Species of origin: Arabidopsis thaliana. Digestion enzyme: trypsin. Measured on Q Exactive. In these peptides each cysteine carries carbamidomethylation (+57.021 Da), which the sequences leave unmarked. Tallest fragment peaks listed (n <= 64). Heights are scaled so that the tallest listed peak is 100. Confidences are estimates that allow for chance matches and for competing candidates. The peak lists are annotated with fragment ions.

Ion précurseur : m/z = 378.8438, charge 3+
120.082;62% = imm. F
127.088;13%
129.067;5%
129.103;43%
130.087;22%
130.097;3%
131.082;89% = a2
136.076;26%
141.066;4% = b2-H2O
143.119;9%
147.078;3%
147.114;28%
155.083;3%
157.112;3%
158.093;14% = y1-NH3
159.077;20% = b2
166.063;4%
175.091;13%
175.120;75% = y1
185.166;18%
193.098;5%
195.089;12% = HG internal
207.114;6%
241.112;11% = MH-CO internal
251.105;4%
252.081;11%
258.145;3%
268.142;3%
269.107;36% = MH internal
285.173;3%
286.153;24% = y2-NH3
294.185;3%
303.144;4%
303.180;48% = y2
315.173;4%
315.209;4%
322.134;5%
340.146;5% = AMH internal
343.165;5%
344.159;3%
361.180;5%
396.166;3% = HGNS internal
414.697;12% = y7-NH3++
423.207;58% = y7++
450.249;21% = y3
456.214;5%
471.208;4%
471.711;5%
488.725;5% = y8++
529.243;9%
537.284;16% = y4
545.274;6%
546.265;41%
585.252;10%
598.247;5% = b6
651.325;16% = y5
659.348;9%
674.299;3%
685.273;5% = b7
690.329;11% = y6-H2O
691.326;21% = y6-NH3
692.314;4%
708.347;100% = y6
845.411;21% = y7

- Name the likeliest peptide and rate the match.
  {"SAMHGNSFQR": "near certain"}

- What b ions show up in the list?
  b2, b6 and b7.

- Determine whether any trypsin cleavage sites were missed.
  Missed sites: 0.

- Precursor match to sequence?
  Taking 378.8418 as the calculated m/z, the error equals +5.2 ppm.

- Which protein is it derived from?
  Villin-4 (VLN4, O65570), residues 724 to 733; the same sequence is also encoded elsewhere (other genes: 1).